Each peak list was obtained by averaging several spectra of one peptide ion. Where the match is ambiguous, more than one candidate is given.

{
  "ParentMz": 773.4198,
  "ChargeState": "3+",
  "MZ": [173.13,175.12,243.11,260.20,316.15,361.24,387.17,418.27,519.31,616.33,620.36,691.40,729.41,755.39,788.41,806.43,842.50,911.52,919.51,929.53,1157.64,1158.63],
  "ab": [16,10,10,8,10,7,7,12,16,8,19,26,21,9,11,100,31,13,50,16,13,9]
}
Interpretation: KLSEGTLLSLDNQIDATTGTIK
Est. probability: 99%
Competing matches: nothing close
Share of listed intensity explained: 90%
Bond coverage: 13 of 21
Protein match: Multidrug resistance protein MdtA (mdtA, P76397)
Location: 270-291
Organism: Escherichia coli
Peak annotations:
| m/z | ion |
|---|---|
| 260.20 | y_2 |
| 361.24 | y_3 |
| 418.27 | y_4 |
| 519.31 | y_5 |
| 620.36 | y_6 |
| 691.40 | y_7 |
| 806.43 | y_8 |
| 919.51 | y_9 |
| 616.33 | b_6 |
| 729.41 | b_7 |
| 842.50 | b_8 |
| 929.53 | b_9 |
| 1157.64 | b_11 |
| 788.41 | y_8-H2O |
| 911.52 | b_9-H2O |
| 243.11 | NQ internal |
| 316.15 | SLD internal |
| 1158.63 | b_11 isotope |

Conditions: The biological material was derived from Escherichia coli. Peptides were fragmented with HCD.